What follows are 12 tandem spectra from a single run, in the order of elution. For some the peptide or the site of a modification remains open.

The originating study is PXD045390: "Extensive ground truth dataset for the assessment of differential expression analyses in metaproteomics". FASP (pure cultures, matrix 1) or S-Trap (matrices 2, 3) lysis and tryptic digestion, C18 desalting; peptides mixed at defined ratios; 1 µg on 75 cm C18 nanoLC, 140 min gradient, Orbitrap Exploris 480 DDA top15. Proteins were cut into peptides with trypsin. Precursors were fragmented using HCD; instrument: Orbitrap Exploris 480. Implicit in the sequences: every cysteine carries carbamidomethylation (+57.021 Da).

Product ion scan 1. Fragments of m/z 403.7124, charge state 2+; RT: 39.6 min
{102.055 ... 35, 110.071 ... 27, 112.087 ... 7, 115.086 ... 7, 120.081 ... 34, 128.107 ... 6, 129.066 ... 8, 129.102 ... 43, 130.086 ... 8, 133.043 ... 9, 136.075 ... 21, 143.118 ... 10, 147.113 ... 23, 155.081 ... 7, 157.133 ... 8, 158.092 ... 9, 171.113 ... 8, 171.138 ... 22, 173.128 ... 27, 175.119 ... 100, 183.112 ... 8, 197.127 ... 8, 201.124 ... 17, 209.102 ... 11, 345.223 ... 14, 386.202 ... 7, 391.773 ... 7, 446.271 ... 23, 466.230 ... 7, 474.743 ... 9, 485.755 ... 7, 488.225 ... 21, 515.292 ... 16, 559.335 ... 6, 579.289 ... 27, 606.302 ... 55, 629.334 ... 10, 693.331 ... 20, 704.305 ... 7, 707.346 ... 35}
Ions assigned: immonium R-NH3 at 112.087, immonium C(cam) at 133.043, y1-NH3 at 158.092, a2 at 173.128, y1 at 175.119, b2-H2O at 183.112, b2 at 201.124, y3 at 345.223, y4 at 446.271, y5 at 606.302, y6 at 707.346
Peptide: VTCTAVR, probability 0.90
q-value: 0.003

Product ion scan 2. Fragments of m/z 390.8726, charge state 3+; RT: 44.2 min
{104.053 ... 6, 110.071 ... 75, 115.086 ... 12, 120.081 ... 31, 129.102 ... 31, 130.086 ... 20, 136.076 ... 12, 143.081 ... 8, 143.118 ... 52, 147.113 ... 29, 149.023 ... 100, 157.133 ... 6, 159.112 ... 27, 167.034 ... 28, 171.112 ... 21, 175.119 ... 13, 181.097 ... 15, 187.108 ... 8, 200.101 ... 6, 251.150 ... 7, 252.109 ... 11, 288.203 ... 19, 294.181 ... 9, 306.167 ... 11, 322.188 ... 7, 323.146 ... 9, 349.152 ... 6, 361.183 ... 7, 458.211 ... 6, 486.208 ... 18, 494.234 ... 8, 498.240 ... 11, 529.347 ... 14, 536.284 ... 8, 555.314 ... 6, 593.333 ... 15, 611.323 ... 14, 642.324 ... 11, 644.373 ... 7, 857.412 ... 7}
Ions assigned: nothing assigned
Peptide: none found

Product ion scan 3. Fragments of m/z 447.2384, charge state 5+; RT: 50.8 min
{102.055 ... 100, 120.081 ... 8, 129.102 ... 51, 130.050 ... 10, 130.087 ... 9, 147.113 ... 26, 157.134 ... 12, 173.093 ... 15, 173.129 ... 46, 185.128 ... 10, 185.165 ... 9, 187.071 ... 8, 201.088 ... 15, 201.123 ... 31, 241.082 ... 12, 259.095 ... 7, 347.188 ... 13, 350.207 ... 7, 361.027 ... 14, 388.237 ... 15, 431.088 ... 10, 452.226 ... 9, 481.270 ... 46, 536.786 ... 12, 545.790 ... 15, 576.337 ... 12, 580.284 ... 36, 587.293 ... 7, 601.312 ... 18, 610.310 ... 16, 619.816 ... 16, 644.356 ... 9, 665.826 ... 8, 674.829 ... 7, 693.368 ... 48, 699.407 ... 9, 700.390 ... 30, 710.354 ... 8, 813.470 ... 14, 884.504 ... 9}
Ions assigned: nothing assigned
Peptide: no reliable match

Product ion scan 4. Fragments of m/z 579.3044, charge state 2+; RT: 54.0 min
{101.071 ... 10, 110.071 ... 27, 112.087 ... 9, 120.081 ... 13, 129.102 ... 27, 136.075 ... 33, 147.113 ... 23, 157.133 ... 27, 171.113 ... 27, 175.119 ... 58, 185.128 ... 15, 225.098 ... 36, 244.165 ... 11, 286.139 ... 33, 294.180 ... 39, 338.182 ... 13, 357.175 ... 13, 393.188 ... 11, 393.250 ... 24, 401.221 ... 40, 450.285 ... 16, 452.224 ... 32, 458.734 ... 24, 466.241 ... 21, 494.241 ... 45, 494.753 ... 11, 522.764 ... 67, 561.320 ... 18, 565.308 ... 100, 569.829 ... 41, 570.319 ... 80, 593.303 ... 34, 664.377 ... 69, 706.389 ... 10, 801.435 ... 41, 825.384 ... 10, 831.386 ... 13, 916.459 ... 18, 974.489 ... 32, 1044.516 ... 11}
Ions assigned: nothing assigned
Peptide: no confident match

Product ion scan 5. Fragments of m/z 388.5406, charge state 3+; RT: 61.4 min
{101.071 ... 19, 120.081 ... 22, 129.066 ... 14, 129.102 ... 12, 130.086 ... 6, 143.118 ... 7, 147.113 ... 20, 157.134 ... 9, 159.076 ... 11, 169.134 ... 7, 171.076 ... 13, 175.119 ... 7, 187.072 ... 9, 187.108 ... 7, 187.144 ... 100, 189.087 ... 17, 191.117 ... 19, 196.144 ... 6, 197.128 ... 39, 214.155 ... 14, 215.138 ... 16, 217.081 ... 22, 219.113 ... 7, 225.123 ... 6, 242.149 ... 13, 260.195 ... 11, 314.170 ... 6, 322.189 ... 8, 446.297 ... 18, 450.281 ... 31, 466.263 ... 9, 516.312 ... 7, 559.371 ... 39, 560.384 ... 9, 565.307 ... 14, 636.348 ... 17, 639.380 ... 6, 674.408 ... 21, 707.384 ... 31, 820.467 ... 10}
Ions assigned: immonium F at 120.081, y1-H2O at 129.102, y1-NH3 at 130.086, y1 at 147.113, a2 at 215.138, b2-H2O at 225.123, y3 at 450.281
Peptide: EIDADAVFRK, probability 0.50; or something else, probability 0.50
Probable second peptide in the scan: TLQLAADFRK (3+, m/z 388.22): y4 at 565.307, y5 at 636.348, y6 at 707.384, y7 at 820.467

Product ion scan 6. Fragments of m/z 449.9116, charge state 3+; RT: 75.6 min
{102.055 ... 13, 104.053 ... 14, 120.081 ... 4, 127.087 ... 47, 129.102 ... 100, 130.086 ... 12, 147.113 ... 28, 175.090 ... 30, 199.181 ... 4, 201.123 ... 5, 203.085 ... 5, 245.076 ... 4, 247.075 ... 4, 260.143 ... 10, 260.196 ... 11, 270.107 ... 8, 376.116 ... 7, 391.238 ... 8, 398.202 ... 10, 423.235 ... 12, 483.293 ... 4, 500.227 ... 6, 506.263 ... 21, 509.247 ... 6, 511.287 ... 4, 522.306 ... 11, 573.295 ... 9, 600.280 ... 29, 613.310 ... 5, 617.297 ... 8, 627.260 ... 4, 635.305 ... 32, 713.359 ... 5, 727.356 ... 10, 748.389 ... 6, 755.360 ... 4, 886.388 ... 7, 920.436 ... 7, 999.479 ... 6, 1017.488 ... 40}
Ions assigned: immonium M at 104.053, immonium F at 120.081, y3 at 423.235, b4 at 500.227, y4 at 522.306, b5 at 613.310, b6 at 727.356
Peptide: MRPDINVVTFR, probability 0.85; or something else, probability 0.15
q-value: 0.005
Probable second peptide in the scan: AMKPGDIEDMIK (3+, m/z 449.89): y1 at 147.113, b2 at 203.085, y2 at 260.196, y3 at 391.238, y4 at 506.263, b6 at 600.280, y5 at 635.305, b7 at 713.359, y6 at 748.389, y8 at 920.436, y9 at 1017.488

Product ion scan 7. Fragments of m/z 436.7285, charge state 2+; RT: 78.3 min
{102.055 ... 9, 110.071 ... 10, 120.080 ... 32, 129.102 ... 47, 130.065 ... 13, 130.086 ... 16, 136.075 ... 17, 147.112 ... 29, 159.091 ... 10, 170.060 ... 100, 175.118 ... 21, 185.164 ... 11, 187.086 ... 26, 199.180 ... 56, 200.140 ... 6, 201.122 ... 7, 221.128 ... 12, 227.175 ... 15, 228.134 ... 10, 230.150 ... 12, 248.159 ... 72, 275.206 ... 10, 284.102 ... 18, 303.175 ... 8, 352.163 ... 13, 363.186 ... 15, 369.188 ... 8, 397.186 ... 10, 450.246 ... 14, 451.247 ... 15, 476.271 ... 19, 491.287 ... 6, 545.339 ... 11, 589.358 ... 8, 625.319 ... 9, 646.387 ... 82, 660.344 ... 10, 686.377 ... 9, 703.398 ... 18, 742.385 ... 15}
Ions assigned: nothing assigned
Peptide: no peptide assigned

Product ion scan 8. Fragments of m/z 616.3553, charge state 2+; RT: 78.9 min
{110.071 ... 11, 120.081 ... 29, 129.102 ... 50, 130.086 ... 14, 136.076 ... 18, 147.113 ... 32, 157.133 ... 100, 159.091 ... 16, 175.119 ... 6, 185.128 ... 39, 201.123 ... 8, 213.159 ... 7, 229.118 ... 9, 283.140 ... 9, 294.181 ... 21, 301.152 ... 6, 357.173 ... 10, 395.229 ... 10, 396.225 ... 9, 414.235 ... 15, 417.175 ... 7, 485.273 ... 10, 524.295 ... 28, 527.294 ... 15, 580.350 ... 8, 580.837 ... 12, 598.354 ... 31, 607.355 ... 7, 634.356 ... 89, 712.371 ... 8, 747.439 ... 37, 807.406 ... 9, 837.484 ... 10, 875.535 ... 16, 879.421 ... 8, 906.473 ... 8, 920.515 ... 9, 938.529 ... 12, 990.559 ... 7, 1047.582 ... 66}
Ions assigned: immonium F at 120.081, y1-H2O at 129.102, y1-NH3 at 130.086, y1 at 147.113, a2 at 157.133, b2 at 185.128, y2-NH3 at 201.123, internal-DL at 229.118, internal-GDLA at 357.173, y5-H2O at 485.273, y10(2+) at 524.295, y6-H2O at 598.354, precursor-H2O(2+) at 607.355, y9 at 990.559, y10 at 1047.582
Peptide: IAGLNFLGDLAK, probability 0.60; or ADGKLSVPGIFK, probability 0.15; or something else, probability 0.25

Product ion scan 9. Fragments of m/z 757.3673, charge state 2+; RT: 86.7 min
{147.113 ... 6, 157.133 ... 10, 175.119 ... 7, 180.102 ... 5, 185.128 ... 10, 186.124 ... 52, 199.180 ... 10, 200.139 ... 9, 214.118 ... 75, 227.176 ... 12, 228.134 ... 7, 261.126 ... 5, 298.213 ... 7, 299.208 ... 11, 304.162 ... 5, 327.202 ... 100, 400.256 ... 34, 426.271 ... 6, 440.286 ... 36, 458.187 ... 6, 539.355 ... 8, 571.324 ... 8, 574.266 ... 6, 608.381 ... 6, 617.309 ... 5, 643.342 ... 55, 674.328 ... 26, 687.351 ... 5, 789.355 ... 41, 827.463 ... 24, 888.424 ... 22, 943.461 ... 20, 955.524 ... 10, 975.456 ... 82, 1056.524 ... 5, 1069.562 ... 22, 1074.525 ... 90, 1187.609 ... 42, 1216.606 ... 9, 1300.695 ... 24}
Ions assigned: y1 at 175.119, a2 at 200.139, b2 at 228.134, b4 at 458.187, y5-H2O at 617.309, y8 at 943.461
Peptide: NIDDLPPNPTFDR, probability 0.55; or something else, probability 0.45
Probable second peptide in the scan: NVLIVSVDGGCPGVK (2+, m/z 757.41): y1 at 147.113, b2 at 214.118, b3 at 327.202, y4 at 400.256, b4 at 440.286, b5 at 539.355, y7 at 674.328, y8 at 789.355, y9 at 888.424, y10 at 975.456, y11 at 1074.525, y12 at 1187.609, y13 at 1300.695

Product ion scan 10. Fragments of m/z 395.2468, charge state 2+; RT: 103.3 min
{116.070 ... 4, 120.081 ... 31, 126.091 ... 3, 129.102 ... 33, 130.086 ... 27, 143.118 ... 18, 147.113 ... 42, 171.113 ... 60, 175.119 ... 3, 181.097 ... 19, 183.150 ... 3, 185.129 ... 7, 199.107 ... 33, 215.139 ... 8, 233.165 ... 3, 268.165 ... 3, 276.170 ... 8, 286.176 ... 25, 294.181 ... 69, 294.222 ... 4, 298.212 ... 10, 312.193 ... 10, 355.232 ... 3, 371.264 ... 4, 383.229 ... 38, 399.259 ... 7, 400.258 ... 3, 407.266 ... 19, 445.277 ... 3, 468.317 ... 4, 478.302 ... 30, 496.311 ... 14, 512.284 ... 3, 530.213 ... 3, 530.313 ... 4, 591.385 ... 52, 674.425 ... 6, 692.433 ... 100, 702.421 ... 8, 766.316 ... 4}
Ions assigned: immonium F at 120.081, y1-H2O at 129.102, y1-NH3 at 130.086, y1 at 147.113, b2 at 215.139, y2-H2O at 276.170, y2 at 294.181, b3 at 312.193, a4 at 355.232, b4 at 383.229, y3 at 407.266, a5 at 468.317, y4 at 478.302, b5 at 496.311
Peptide: LTPALFK, probability 0.75; or something else, probability 0.25

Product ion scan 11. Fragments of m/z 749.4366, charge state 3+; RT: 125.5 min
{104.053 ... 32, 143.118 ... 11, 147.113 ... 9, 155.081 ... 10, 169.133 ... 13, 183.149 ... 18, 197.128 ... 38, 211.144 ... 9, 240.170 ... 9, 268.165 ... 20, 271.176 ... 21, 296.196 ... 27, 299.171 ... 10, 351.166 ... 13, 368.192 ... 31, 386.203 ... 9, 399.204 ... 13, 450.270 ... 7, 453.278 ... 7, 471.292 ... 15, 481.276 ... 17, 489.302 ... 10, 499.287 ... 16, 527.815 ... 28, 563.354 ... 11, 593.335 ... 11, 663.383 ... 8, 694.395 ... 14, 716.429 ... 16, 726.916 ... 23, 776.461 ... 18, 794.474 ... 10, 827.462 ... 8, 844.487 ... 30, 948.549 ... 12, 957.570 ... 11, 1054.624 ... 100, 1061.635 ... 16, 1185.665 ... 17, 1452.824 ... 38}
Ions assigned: immonium M at 104.053, y1 at 147.113, internal-PG at 155.081, internal-PV-CO at 169.133, internal-IP-CO at 183.149, internal-PV at 197.128, internal-IP at 211.144, internal-PGI at 268.165, a4 at 271.176, internal-PVV at 296.196, b4 at 299.171, b5-H2O at 368.192, b5 at 386.203, internal-PGIM at 399.204, internal-PVVPG at 450.270, y4-H2O at 471.292, b6-H2O at 481.276, y4 at 489.302, b6 at 499.287, y9(2+) at 527.815, internal-PVVPGI at 563.354, y10(2+) at 593.335, y6 at 716.429, y13(2+) at 726.916, b9 at 794.474, y7-NH3 at 827.462, y7 at 844.487, b11 at 948.549, y8 at 957.570, y9 at 1054.624, b12 at 1061.635, y10 at 1185.665, y13 at 1452.824
Peptide: GAGISIPVVPGIMPIQNLTQLK, probability 0.65; or AAGVSIPVVPGIMPIQNLTQLK, probability 0.30

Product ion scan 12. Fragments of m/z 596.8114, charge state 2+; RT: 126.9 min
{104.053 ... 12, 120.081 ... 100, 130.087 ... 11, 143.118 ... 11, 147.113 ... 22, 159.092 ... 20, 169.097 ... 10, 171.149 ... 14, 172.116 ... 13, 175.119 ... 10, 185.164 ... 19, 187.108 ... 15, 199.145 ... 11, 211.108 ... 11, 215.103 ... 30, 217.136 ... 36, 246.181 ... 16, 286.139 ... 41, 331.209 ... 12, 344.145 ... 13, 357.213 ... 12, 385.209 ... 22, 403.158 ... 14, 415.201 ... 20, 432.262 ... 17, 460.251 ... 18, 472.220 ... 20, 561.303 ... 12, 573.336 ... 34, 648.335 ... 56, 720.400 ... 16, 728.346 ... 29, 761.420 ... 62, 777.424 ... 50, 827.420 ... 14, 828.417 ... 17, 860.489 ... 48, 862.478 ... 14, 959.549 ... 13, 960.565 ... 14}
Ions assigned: nothing assigned
Peptide: none found
Several fragments fit a peptide of similar m/z: VDAVIDDVVVLSEWVK (3+, m/z 595.99): y1 at 147.113, b2 at 215.103, y2 at 246.181, b3 at 286.139, b4 at 385.209, y3 at 432.262, y4 at 561.303, y5 at 648.335, b7 at 728.346, y6 at 761.420, b8 at 827.420, y7 at 860.489